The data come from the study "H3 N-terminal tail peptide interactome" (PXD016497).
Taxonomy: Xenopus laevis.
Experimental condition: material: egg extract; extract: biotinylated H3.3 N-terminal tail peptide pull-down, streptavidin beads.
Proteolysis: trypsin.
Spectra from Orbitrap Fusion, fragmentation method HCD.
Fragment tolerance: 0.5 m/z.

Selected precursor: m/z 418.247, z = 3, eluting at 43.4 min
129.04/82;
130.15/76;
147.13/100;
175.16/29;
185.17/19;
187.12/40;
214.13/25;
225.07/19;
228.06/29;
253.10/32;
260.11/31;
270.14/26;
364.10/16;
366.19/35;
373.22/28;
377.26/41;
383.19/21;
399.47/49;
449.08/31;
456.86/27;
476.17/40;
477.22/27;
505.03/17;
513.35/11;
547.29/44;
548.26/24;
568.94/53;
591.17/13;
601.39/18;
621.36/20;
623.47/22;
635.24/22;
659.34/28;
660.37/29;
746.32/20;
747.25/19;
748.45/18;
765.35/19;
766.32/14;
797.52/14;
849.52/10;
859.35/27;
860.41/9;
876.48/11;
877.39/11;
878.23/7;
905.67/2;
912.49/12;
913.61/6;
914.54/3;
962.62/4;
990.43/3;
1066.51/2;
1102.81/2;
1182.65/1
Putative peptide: VQIDHISSLIK 0.99
Theoretical neutral mass: 1251.7187 Da
Explained intensity: 37%
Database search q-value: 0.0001
Order not shown by the fragments: V1-Q2
Annotation: 147.13 y1 | 260.11 y2 | 373.22 y3 | 187.12 y3++ | 547.29 y5 | 660.37 y6 | 797.52 y7 | 399.47 y7++ | 912.49 y8 | 456.86 y8++ | 513.35 y9++ | 228.06 b2 | 129.04 y1-H2O | 913.61 y8 isotope